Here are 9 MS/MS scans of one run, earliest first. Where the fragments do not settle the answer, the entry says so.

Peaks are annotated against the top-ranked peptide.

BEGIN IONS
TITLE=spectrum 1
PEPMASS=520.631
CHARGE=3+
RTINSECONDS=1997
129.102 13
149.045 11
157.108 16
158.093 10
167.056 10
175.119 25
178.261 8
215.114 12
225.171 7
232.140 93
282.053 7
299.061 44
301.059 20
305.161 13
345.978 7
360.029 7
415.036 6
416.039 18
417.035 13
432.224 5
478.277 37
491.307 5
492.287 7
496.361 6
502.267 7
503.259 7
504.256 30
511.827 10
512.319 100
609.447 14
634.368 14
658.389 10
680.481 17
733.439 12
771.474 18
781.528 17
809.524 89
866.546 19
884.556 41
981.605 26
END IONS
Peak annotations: [(175.119, "y1 +R"), (634.368, "y5"), (733.439, "y6 +V"), (157.108, "y1-H2O"), (158.093, "y1-NH3")]
Candidate: KFSGK[+43.0058]HVVFIAQR, probability 20% or K[+43.0058]FSGKHVVFIAQR, probability 5%
Too few site-determining ions to place the modification firmly.

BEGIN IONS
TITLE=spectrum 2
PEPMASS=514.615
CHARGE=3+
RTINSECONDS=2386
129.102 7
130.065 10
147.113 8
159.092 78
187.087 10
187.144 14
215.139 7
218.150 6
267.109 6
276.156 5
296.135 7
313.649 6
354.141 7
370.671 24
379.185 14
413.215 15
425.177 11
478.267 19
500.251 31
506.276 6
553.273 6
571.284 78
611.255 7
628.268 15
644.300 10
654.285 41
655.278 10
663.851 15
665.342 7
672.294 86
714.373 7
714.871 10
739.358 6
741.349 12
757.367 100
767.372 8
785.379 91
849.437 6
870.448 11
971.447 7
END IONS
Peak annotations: [(147.113, "y1 +K"), (218.150, "y2 +A"), (478.267, "y4 +PY"), (663.851, "y11 2+"), (714.373, "y12 2+ +T"), (215.139, "b2 +LT"), (129.102, "y1-H2O"), (187.144, "a2"), (714.871, "y12 2+ 13C")]
Candidate: LTSFINHHIPYAK selected as M+1, probability 80%

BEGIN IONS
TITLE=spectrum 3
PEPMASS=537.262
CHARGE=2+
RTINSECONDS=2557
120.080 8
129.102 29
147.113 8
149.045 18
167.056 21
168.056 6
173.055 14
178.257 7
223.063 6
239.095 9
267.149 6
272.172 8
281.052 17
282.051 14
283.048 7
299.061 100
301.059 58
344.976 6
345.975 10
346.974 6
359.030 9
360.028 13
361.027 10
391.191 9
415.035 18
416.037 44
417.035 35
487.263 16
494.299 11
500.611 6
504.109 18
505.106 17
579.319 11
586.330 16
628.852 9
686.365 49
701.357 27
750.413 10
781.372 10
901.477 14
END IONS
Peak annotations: [(272.172, "y2 +PR"), (487.263, "y4 +TN"), (586.330, "y5 +V"), (701.357, "y6 +D"), (901.477, "y8 +SL"), (173.055, "b1 +[+43.0058]-E")]
Candidate: [+43.0058]-ESLDVTNPR, probability 40%

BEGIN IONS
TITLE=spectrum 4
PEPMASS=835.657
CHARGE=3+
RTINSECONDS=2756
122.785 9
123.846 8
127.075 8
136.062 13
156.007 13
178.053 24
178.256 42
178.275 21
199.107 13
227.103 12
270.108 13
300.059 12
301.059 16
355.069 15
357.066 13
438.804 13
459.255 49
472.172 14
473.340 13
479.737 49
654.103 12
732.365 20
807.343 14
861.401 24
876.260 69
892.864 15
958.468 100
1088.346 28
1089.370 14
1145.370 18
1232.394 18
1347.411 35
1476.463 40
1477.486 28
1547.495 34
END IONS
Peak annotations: [(459.255, "y4"), (732.365, "y6 +IC[+57.0215]"), (861.401, "y7 +E"), (958.468, "y8 +P"), (479.737, "y8 2+"), (876.260, "b7"), (1088.346, "b9 +PD"), (1145.370, "b10 +G"), (1232.394, "b11 +S"), (1347.411, "b12 +D"), (1476.463, "b13 +E"), (1547.495, "b14 +A"), (199.107, "int PE-CO"), (227.103, "int PE"), (270.108, "int PDG")]
Candidate: C[+39.9949]DGERDC[+57.0215]PDGSDEAPEIC[+57.0215]PQSK, probability 35%

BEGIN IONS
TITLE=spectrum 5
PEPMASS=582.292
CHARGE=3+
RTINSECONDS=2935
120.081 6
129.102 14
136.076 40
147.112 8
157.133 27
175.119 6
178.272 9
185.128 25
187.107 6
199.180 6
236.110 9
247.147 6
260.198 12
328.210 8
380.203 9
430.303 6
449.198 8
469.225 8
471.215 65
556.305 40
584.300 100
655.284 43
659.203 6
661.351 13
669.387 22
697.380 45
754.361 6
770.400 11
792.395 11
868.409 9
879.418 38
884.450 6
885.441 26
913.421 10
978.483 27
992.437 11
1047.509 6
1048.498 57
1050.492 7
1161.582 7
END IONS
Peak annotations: [(147.112, "y1 +K"), (260.198, "y2 +I"), (430.303, "y4 +GI"), (885.441, "y8"), (1048.498, "y9 +Y"), (1161.582, "y10 +I"), (471.215, "b4"), (236.110, "b4 2+"), (584.300, "b5 +I"), (697.380, "b6 +I"), (129.102, "y1-H2O"), (770.400, "y7-H2O"), (868.409, "y8-NH3"), (556.305, "a5"), (669.387, "a6"), (136.076, "immonium Y")]
Candidate: RGPC[+57.0215]IIYN[-17.0265]EDNGIIK, probability 50% or RGPC[+57.0215]IIYNEDN[-17.0265]GIIK, probability 20%
Too few site-determining ions to place the modification firmly.

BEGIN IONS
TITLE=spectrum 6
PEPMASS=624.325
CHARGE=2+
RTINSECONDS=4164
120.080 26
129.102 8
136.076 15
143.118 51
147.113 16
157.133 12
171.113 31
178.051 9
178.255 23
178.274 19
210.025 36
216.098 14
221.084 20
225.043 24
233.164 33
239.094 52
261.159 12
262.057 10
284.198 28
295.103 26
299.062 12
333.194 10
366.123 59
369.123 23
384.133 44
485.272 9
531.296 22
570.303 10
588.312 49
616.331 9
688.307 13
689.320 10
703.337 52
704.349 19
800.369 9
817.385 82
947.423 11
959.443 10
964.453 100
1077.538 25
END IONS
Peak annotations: [(147.113, "y1 +K"), (333.194, "y2 +W"), (531.296, "y4 +PT"), (588.312, "y5 +G"), (703.337, "y6 +N[+0.9840]"), (817.385, "y7 +N"), (964.453, "y8 +F"), (1077.538, "y9 +I"), (171.113, "b2 +GI"), (284.198, "b3 +I"), (129.102, "y1-H2O"), (570.303, "y5-H2O"), (800.369, "y7-NH3"), (947.423, "y8-NH3"), (143.118, "a2"), (233.164, "int IF-CO"), (261.159, "int IF"), (120.080, "immonium F")]
Candidate: GIIFNN[+0.9840]GPTWK, probability 99%

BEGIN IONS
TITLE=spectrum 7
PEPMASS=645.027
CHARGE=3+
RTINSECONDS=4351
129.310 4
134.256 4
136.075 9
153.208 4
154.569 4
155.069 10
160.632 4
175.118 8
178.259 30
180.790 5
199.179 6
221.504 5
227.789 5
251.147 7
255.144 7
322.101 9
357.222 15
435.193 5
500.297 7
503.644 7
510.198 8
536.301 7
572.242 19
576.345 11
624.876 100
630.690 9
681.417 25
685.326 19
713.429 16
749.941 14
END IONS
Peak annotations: [(175.118, "y1 +R"), (713.429, "y6"), (357.222, "y6 2+"), (576.345, "y10 2+"), (624.876, "y11 2+ +P"), (681.417, "y12 2+ +L"), (749.941, "y13 2+ +H"), (500.297, "y13 3+"), (322.101, "b2 +[+43.0058]-DY"), (435.193, "b3 +L"), (572.242, "b4 +H"), (685.326, "b5 +L"), (251.147, "int LH"), (536.301, "int PPEIV"), (136.075, "immonium Y")]
Candidate: [+43.0058]-DYLHLPPEIVPATLRR, probability 40%

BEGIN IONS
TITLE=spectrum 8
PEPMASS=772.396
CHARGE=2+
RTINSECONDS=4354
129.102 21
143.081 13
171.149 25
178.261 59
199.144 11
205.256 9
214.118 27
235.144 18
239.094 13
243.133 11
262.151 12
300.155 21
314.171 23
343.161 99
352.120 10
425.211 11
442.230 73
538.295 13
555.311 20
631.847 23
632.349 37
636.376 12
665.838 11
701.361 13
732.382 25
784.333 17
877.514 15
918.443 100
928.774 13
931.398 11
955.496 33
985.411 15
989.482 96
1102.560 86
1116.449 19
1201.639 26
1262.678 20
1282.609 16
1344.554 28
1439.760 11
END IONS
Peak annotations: [(262.151, "y2 +SR"), (425.211, "y3 +Y"), (538.295, "y4 +L"), (732.382, "y6 +GH"), (918.443, "y8 +GE"), (989.482, "y9 +A"), (1102.560, "y10 +L"), (1201.639, "y11 +V"), (665.838, "y12 2+ +E"), (701.361, "y13 2+ +A"), (143.081, "b1 +[+43.0058]-V"), (214.118, "b2 +A"), (343.161, "b3 +E"), (442.230, "b4 +V"), (555.311, "b5 +L"), (300.155, "int AEV")]
Candidate: [+43.0058]-VAEVLAGEGHLYSR, probability 90%

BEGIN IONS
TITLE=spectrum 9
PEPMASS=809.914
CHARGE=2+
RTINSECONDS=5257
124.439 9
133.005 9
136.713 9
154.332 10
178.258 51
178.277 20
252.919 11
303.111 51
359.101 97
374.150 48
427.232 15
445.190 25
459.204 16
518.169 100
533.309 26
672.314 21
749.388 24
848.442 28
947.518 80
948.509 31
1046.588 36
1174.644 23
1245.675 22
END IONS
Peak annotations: [(533.309, "y5"), (749.388, "y7 +TD"), (848.442, "y8 +V"), (947.518, "y9 +V"), (1046.588, "y10 +V"), (1174.644, "y11 +Q"), (1245.675, "y12 +A"), (303.111, "b3 +[+43.0058]-AMG"), (374.150, "b4 +A"), (445.190, "b5 +A"), (672.314, "b7 +QV")]
Candidate: [+43.0058]-AMGAAQVVVTDLSASR, probability 90%

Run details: This one is from Mus musculus. Sample conditions: material: liver; time: adult; extract: 80S ribosome (monosome) proteins. The digesting enzyme was trypsin. Mass spectrometer: Orbitrap Fusion Lumos. Fragmentation method: HCD.